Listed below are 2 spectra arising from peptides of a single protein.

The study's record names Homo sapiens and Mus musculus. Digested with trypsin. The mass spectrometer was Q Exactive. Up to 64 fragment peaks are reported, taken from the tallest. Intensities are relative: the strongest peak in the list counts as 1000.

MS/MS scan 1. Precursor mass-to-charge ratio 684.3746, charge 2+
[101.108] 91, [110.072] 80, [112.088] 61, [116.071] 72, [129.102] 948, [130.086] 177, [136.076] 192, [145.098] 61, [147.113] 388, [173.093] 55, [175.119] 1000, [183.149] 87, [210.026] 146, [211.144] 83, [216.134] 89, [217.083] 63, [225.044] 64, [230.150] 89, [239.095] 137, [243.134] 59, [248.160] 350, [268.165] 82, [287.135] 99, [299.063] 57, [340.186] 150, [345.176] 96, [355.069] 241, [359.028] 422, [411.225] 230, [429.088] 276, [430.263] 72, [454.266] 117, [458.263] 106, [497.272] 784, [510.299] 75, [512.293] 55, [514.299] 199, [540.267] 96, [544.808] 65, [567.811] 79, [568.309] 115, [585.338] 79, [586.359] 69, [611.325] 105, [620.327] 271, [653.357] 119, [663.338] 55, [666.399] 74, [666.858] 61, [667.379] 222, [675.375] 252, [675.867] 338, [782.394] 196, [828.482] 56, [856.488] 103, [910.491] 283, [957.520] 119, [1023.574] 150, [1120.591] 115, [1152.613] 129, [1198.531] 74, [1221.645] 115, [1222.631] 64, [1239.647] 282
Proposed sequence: KSEIKEIEYTK
Certainty: 0.99
Fragment annotation:
m/z 129.10: y(1)-H2O
m/z 147.11: y(1)
m/z 248.16: y(2)
m/z 675.87: p-NH3++
m/z 910.49: y(7)
m/z 1239.65: y(10)
m/z 620.33: y(10)++
m/z 675.38: p-H2O++
m/z 411.23: y(3)
m/z 782.39: y(6)
m/z 136.08: Y immonium
m/z 130.09: y(1)-NH3
m/z 1023.57: y(8)
m/z 1152.61: y(9)
m/z 957.52: b(8)
m/z 653.36: y(5)
m/z 1120.59: b(9)
m/z 1221.65: b(10)
m/z 458.26: b(4)
m/z 611.33: b(10)++
m/z 345.18: b(3)
m/z 540.27: y(4)
m/z 101.11: a(1)
m/z 216.13: b(2)
m/z 230.15: y(2)-H2O
m/z 567.81: y(9)-H2O++
m/z 430.26: a(4)
m/z 586.36: b(5)
m/z 1222.63: y(10)-NH3
m/z 217.08: int(SE)
m/z 243.13: int(EI)
m/z 828.48: b(7)
m/z 512.29: y(8)++

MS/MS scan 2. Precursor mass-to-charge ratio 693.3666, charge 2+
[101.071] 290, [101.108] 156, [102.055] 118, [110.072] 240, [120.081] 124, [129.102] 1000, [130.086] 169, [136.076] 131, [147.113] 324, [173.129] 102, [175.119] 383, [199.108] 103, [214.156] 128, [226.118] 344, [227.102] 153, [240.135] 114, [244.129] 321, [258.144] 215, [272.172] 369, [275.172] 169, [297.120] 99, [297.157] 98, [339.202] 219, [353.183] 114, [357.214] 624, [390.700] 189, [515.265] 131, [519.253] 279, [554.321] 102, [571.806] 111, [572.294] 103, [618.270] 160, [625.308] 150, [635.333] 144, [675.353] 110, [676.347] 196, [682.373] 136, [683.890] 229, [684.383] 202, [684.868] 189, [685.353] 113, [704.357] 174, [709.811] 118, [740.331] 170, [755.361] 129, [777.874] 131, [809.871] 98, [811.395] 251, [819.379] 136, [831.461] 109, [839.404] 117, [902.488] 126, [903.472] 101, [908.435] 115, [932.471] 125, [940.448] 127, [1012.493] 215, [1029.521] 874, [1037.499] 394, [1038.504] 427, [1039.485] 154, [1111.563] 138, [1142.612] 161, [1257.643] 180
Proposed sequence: KDLPLDSENVQK
Certainty: 0.99
Fragment annotation:
m/z 129.10: y(1)-H2O
m/z 1029.52: y(9)
m/z 357.21: b(3)
m/z 226.12: b(2)-H2O
m/z 147.11: y(1)
m/z 244.13: b(2)
m/z 101.07: Q immonium
m/z 339.20: b(3)-H2O
m/z 1012.49: b(9)
m/z 258.14: y(2)-NH3
m/z 1257.64: y(11)
m/z 704.36: y(6)
m/z 130.09: y(1)-NH3
m/z 275.17: y(2)
m/z 1142.61: y(10)
m/z 101.11: a(1)
m/z 227.10: b(2)-NH3
m/z 1111.56: b(10)
m/z 819.38: y(7)
m/z 682.37: b(6)
m/z 515.27: y(9)++
m/z 932.47: y(8)
m/z 102.06: E immonium
m/z 571.81: y(10)++

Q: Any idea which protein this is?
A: Centrosome-associated protein 350 (CEP350, Q5VT06, Homo sapiens).